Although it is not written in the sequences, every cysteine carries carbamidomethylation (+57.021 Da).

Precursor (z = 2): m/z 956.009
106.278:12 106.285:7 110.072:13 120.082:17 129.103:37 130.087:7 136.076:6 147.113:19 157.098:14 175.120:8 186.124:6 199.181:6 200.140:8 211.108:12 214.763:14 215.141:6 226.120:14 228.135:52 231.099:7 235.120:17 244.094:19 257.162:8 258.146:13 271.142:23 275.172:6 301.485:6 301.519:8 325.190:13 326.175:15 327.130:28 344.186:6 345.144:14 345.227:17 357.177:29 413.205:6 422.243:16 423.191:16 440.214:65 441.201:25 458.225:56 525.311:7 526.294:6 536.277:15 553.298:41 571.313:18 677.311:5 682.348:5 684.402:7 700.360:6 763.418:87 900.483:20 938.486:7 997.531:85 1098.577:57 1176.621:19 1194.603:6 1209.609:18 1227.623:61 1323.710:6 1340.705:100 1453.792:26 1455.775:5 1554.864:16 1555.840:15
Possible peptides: {"LNETILETPHPLMFQK": "almost certain, 99%"}
Modifications: none | Theoretical neutral mass: 1909.9972 Da | Bond coverage: 12 of 15 | Source protein: Regulator of G protein signaling 10 (RGS10, A0A1L1RQE4) | Position in protein: 114-129 | Protein's organism: Gallus gallus
Assignments: 110.072 -> imm(H), 120.082 -> imm(F), 129.103 -> y1-18, 130.087 -> y1-17, 147.113 -> y1, 200.140 -> a2, 211.108 -> b2-17, 215.141 -> int TI, 228.135 -> b2, 231.099 -> int ET, 235.120 -> int PH, 244.094 -> int NE, 257.162 -> y2-18, 258.146 -> y2-17, 275.172 -> y2, 327.130 -> int NET-18, 345.144 -> int NET, 357.177 -> b3, 422.243 -> y3, 440.214 -> b4-18, 441.201 -> b4-17, 458.225 -> b4, 553.298 -> b5-18, 571.313 -> b5, 684.402 -> b6, 763.418 -> y6, 900.483 -> y7, 997.531 -> y8, 1098.577 -> y9, 1209.609 -> y10-18, 1227.623 -> y10, 1340.705 -> y11, 1453.792 -> y12

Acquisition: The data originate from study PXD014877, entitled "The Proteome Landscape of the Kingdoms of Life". Recorded for this sample: organism: Gallus gallus; fraction: high-pH fraction 7. The protein sample was treated with trypsin for digestion. These are HCD spectra acquired on Q Exactive.